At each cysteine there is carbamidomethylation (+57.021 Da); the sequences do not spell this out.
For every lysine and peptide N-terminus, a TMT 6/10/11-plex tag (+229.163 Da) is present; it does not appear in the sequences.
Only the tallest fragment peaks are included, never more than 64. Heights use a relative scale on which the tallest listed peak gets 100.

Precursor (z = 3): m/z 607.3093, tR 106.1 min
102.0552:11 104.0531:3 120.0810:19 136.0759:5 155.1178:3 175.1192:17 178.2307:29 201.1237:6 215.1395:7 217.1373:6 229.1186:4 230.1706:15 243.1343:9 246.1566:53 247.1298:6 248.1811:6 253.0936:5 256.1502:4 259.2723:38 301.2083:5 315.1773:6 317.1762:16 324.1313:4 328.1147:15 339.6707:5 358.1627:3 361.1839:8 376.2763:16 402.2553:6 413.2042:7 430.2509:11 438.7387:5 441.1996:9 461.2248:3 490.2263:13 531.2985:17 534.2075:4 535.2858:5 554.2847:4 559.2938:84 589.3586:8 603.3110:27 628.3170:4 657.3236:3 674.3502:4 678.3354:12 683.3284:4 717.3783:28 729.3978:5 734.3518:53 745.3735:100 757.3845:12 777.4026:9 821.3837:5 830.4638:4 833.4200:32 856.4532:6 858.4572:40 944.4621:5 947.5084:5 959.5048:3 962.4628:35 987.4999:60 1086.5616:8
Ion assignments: 175.1192: y1, 246.1566: y2, 361.1839: y3, 490.2263: y4, 603.3110: y5, 734.3518: y6, 833.4200: y7, 962.4628: y8, 301.2083: b1, 430.2509: b2, 559.2938: b3, 745.3735: b4, 858.4572: b5, 987.4999: b6, 1086.5616: b7, 402.2553: a2, 531.2985: a3, 717.3783: a4, 830.4638: a5, 959.5048: a6, 201.1237: int EV-CO, 215.1395: int IE-CO, 229.1186: int EV, 243.1343: int IE, 358.1627: int IED, 102.0552: immonium E, 104.0531: immonium M, 230.1706: intact tag
Candidate: AEEWIEVMIEDAR [99%]
Modifications: only the fixed ones
Elemental formula: C77[13C]4H127N18[15N]O26S
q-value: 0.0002
From protein: Fatty-acid peroxygenase (cypC, O31440)
Observed mass: 1818.906 Da

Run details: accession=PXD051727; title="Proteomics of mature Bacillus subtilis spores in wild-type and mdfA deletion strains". Species: Bacillus subtilis PY79. Sample details: strain: PY79; material: mature spores; extract: high pH reversed-phase peptide fraction; fraction: 1. The peptides result from digestion with trypsin. Which instrument? Orbitrap Fusion.